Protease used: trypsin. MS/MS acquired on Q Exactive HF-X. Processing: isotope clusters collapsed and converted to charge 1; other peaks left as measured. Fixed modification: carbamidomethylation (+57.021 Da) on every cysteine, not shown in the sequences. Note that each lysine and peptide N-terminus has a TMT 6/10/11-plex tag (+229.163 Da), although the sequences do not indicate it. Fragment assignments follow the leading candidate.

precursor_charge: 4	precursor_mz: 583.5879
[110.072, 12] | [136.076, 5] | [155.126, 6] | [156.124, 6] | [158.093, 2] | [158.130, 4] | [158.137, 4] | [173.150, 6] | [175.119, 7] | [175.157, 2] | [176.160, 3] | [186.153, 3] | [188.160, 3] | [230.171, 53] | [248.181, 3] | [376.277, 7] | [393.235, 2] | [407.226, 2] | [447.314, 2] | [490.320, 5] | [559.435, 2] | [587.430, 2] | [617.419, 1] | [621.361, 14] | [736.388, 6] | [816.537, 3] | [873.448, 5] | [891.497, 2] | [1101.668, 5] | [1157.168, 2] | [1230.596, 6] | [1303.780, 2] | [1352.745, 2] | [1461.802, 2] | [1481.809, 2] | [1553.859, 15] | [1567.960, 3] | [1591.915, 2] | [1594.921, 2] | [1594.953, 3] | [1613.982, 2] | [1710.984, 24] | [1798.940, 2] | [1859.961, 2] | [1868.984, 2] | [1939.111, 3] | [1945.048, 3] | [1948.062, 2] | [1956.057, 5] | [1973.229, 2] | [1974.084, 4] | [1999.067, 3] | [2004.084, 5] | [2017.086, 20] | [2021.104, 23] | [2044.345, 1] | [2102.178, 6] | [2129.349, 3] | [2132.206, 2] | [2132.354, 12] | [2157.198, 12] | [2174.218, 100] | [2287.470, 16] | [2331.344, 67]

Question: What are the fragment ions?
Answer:
ion	m/z
y1	376.277
y2	490.320
y3	621.361
y4	736.388
y5	873.448
y10	1939.111
b1	393.235
b8	1710.984
b10	1956.057
precursor	2331.344
imm. H	110.072
imm. Y	136.076
tag ion	230.171

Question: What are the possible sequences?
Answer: YTKYSKHDMNK 99%

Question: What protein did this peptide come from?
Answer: Annexin A1 (ANXA1, P04083), residues 240 to 250.